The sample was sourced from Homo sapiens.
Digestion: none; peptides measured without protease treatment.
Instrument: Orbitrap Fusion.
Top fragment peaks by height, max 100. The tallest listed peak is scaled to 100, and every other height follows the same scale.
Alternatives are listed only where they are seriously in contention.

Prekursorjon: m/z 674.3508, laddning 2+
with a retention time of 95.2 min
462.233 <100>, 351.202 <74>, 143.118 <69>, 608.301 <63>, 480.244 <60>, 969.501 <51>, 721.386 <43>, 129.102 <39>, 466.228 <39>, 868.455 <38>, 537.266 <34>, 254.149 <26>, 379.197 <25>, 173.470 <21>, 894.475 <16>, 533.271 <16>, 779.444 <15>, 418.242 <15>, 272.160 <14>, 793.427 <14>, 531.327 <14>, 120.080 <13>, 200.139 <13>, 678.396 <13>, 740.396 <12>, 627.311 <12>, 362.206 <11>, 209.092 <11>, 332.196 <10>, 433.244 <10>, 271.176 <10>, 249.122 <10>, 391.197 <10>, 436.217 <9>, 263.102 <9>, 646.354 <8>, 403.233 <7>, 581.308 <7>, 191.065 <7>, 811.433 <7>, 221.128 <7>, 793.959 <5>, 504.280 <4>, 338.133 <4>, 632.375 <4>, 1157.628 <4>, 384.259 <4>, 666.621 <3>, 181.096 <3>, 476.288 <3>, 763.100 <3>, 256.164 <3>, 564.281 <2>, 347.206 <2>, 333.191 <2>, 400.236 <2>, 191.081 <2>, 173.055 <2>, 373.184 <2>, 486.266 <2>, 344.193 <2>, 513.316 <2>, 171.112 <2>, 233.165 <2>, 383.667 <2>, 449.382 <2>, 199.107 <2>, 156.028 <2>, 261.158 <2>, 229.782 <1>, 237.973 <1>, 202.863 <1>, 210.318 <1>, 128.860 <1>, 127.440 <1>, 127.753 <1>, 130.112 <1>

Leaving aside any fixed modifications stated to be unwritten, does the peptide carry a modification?
Yes. What should be reported: cyclisation to pyroglutamate on the N-terminus.

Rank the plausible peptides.
[Gln->pyro-Glu]-QPGITFIAAKFDG - almost certain, 99%

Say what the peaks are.
120.080 → F immonium
143.118 → GI-CO internal
171.112 → GI internal
173.055 → y2-H2O
181.096 → a2
191.065 → y2
191.081 → b2-H2O
200.139 → AK internal
209.092 → b2
221.128 → TF-CO internal
233.165 → FI-CO internal
249.122 → TF internal
254.149 → GIT-H2O internal
256.164 → IAA internal
261.158 → FI internal
263.102 → FD internal
271.176 → AAK internal
272.160 → GIT internal
332.196 → FIA internal
338.133 → y3
344.193 → ITF-H2O internal
347.206 → AKF internal
351.202 → a4
362.206 → ITF internal
379.197 → b4
384.259 → IAAK internal
391.197 → KFD internal
403.233 → FIAA internal
418.242 → AAKF internal
433.244 → TFIA internal
462.233 → b5-H2O
466.228 → y4
480.244 → b5
537.266 → y5
608.301 → y6
627.311 → b6
721.386 → y7
740.396 → b7
793.427 → b8-H2O
811.433 → b8
868.455 → y8
969.501 → y9
1157.628 → b11

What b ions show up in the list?
b2, b4, b5, b6, b7, b8 and b11.

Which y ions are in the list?
y2, y3, y4, y5, y6, y7, y8 and y9.

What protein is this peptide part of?
Cathepsin D (CTSD, P07339), residues 185 to 197.